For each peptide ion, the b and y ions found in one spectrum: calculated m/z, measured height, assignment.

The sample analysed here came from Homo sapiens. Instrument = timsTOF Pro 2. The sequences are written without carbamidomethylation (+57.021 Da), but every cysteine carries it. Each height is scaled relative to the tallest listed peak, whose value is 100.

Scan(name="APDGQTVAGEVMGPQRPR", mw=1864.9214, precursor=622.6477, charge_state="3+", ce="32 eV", peaks={341.1456: (51.7, "b4"), 355.7065: (54.7, "y6++"), 469.2041: (26.7, "b5"), 563.7929: (40.6, "y10++"), 599.3115: (62.5, "y11++"), 648.8457: (100.0, "y12++"), 653.3842: (49.3, "y5"), 699.3695: (67.6, "y13++"), 710.4056: (29.7, "y6"), 763.3988: (42.6, "y14++"), 791.9095: (45.6, "y15++"), 797.8857: (31.1, "b16++"), 841.4461: (30.1, "y7"), 849.4230: (64.6, "y16++"), 897.9494: (40.2, "y17++")})

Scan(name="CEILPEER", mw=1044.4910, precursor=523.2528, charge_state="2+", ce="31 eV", peaks={290.0805: (56.2, "b2"), 530.2569: (91.6, "y4"), 643.3409: (61.9, "y5"), 756.4250: (100.0, "y6"), 885.4677: (56.2, "y7")})

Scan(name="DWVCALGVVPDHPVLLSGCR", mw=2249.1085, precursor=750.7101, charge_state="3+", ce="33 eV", peaks={302.1135: (26.4, "b2"), 401.1819: (13.1, "b3"), 451.2498: (44.5, "y8++"), 561.2126: (25.1, "b4"), 592.2872: (30.9, "y5"), 625.8192: (65.3, "y11++"), 632.2497: (16.5, "b5"), 675.3533: (38.9, "y12++"), 705.3712: (17.3, "y6"), 724.8876: (38.7, "y13++"), 745.3338: (29.9, "b6"), 753.3983: (53.1, "y14++"), 802.3552: (25.3, "b7"), 809.9403: (100.0, "y15++"), 845.4589: (49.6, "y16++"), 901.4236: (10.4, "b8"), 901.4924: (23.7, "y8"), 925.4742: (16.5, "y17++"), 975.0084: (32.8, "y18++"), 1000.4921: (26.4, "b9"), 1038.5513: (18.7, "y9"), 1153.5782: (2.7, "y10"), 1250.6310: (14.7, "y11")})

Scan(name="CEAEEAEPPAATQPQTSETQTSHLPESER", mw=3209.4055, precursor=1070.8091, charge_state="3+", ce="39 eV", peaks={290.0805: (29.7, "b2"), 490.1602: (26.6, "b4"), 520.2361: (30.8, "y4"), 617.2889: (35.0, "y5"), 619.2028: (42.2, "b5"), 690.2399: (55.5, "b6"), 819.2825: (54.0, "b7"), 954.4639: (31.2, "y8"), 977.9587: (42.6, "y17++"), 1084.4252: (4.2, "b10"), 1148.0460: (31.2, "y21++"), 1196.5724: (100.0, "y22++"), 1261.0938: (42.2, "y23++"), 1296.6123: (25.5, "y24++")})

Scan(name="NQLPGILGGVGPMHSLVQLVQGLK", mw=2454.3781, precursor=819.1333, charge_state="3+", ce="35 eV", peaks={243.1088: (42.7, "b2"), 356.1928: (19.4, "b3"), 445.2769: (31.2, "y4"), 753.9267: (100.0, "y14++"), 785.4880: (38.7, "y7"), 997.6404: (30.1, "y9"), 1050.6035: (54.1, "y21++"), 1084.6725: (21.1, "y10")})